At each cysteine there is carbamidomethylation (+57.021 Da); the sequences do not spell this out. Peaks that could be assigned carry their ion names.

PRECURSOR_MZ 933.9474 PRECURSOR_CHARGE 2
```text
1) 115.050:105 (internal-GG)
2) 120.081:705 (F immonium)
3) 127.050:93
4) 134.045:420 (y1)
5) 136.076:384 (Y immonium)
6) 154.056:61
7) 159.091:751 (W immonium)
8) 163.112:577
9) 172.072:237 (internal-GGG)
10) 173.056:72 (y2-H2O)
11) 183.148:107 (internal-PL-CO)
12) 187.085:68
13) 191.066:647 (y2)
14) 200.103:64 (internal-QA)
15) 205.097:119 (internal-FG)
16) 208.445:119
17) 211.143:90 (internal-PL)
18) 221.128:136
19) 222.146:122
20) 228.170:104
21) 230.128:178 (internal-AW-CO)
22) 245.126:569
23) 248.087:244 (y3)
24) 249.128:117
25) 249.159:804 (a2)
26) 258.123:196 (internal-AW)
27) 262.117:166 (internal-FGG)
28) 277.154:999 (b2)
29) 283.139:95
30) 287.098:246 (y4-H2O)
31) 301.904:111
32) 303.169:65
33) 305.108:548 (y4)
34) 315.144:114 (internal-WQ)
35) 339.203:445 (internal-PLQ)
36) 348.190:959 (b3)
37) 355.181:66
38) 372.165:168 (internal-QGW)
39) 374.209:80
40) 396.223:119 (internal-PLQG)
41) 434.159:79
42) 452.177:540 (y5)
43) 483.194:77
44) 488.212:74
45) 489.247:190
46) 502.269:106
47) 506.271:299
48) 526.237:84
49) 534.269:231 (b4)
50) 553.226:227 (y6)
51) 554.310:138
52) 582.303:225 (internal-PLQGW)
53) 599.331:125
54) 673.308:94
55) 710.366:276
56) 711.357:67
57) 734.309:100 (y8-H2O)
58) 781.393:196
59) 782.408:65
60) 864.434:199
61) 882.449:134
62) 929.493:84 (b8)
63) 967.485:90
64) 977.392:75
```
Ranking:
1. YIAWPLQGWQATFGGGD (0.99)
Modifications: none
Elemental formula: C89H119N21O24
Error: +3.5 ppm
Explained intensity: 68%
Bonds covered: 10 of 16
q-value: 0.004

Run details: Digestion enzyme: trypsin. Instrument = Q Exactive; fragmentation = HCD.